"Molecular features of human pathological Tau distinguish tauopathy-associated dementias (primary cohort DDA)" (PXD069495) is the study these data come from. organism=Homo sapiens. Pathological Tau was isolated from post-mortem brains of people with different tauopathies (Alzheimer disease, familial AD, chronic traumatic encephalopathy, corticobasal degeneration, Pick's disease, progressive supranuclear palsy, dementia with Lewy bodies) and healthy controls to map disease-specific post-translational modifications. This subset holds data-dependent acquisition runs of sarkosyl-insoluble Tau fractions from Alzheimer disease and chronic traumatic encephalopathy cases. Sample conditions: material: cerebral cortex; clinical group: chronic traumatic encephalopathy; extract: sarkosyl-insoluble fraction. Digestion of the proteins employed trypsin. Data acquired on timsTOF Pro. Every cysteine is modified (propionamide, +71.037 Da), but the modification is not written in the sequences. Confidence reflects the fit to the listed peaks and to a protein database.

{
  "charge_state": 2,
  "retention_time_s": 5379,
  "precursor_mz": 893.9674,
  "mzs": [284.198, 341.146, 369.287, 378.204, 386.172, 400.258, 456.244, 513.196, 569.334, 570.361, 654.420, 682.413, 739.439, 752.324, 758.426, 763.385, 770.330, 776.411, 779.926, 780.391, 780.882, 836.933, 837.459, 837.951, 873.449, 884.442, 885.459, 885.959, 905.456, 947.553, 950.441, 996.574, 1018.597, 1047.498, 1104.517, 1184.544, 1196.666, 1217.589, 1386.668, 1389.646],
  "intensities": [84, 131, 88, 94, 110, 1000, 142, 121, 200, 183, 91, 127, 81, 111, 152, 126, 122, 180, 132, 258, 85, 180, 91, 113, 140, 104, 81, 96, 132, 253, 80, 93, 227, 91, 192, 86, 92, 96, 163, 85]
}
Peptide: DPQGNGTVAGFELLLQK - 0.60 or another sequence or form - 0.40
Precursor neutral mass: 1785.920 Da
Peak annotations: 947.553 [y8], 1018.597 [y9], 341.146 [b3], 752.324 [b8-NH3], 885.959 [precursor-NH3++ isotope], 885.459 [precursor-NH3++]